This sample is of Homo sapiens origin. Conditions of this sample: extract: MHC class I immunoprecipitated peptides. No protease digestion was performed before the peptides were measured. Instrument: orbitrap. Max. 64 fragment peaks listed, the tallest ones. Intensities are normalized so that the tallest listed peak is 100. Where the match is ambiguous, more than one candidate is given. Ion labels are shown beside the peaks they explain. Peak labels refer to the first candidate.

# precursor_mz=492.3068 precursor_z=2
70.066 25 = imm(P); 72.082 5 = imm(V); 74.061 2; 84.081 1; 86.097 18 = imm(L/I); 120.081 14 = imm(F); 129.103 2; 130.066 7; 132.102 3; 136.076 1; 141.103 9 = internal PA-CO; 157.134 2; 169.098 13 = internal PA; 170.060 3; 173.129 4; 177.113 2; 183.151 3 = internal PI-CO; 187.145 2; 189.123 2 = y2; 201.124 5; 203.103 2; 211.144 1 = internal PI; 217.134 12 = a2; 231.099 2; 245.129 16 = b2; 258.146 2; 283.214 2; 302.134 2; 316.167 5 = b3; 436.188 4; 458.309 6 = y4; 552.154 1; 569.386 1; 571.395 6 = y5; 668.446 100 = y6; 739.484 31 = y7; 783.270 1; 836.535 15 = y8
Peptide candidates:
- FPAPILRAV: 99%
Elemental formula: C48H78N12O10
Error: +2.7 ppm
Intensity explained: 84%
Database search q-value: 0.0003
Observed mass: 982.599 Da
Order taken from the database: L6-R7, A8-V9